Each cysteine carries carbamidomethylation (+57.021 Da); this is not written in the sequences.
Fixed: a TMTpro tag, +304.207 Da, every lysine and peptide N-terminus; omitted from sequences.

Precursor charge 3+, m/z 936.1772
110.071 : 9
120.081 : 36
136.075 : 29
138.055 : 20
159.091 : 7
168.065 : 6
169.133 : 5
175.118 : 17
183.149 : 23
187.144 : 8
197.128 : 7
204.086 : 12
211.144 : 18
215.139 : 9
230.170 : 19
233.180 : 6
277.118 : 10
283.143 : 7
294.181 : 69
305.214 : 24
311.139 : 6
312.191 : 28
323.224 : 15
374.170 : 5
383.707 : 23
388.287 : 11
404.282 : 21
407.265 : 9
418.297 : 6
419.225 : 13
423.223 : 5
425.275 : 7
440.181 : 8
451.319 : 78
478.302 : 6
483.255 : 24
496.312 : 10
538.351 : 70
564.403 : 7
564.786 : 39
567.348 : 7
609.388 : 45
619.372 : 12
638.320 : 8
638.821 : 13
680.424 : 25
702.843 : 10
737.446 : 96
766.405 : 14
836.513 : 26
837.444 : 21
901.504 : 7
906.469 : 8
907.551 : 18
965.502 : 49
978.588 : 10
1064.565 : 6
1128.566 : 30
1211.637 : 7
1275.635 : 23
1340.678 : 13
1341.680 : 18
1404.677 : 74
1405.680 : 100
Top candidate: VSQM[Oxidation]AQYFEPLTLAAVGAASK
Match confidence: high
Chemical formula: C114[13C]14H206N26[15N]4O37S | Precursor mass error: -4.8 ppm | Cleavages seen: 16 of 20 | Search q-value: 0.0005 | From protein: Talin-1 (TLN1, Q9Y490) | Location: 1731-1751 | Species: Homo sapiens | Observed mass: 2805.510 Da | Residues the ladder does not order: S2-Q3, P10-L13
Peak annotations: {"y1": 451.319, "y2": 538.351, "y3": 609.388, "y4": 680.424, "y5": 737.446, "y6": 836.513, "y7": 907.551, "y8": 978.588, "b1": 404.282, "b3": 619.372, "b4": 766.405, "b5": 837.444, "b6": 965.502, "b7": 1128.566, "b8": 1275.635, "b9": 1404.677, "b6-CH4SO": 901.504, "b7-CH4SO": 1064.565, "b8-CH4SO": 1211.637, "b9-CH4SO": 1340.678, "internal PL-CO": 183.149, "internal LT-CO": 187.144, "internal LT-H2O": 197.128, "internal PL": 211.144, "internal LT": 215.139, "internal FE": 277.118, "internal YF-CO": 283.143, "internal PLT-H2O": 294.181, "internal YF": 311.139, "internal PLT": 312.191, "internal FEP": 374.170, "internal PLTL": 425.275, "internal YFE": 440.181, "internal PLTLA": 496.312, "internal PLTLAA": 567.348, "F immonium": 120.081, "Y immonium": 136.075, "intact tag": 305.214, "b9-CH4SO 13C": 1341.680, "b9 13C": 1405.680}

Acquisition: Sampled organism(s): Homo sapiens. Proteins were subjected to digestion with trypsin. Instrument: Orbitrap Exploris 480 (fragmentation by HCD).